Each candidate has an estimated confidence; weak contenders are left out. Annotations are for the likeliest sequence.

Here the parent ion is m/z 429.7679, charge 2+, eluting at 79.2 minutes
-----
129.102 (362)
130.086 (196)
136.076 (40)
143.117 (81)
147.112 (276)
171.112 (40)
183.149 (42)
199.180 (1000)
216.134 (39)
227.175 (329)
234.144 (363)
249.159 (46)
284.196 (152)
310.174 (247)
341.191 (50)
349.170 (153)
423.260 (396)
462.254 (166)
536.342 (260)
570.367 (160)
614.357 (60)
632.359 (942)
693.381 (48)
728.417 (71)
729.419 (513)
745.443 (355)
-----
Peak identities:
y1-H2O: 129.10
y1-NH3: 130.09
internal-LG-CO: 143.12
y1: 147.11
internal-LG: 171.11
a2: 199.18
y2-H2O: 216.13
b2: 227.18
y2: 234.14
b3: 284.20
y3: 349.17
y4: 462.25
y6: 632.36
y7-NH3: 728.42
y7: 745.44
First choice: ILGILDSK (confident)
Modifications: none
Monoisotopic mass: 857.5222 Da
Precursor mass error: -1.1 ppm
Intensity explained: 71%
Protein's organism: Vibrio cholerae
Observed mass: 857.521 Da
Order taken from the database: none

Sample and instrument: The biological material was derived from Vibrio cholerae O1 biovar El Tor str. N16961. The sample: material: cell lysate immunoprecipitate; genotype: wild type with SPA-tagged vcdP over-expression plasmid; treatment: anti-FLAG pull-down; medium: LB; time: mid-log phase. Digested with trypsin. Peptides were fragmented with HCD and the spectra were recorded on Q Exactive Plus.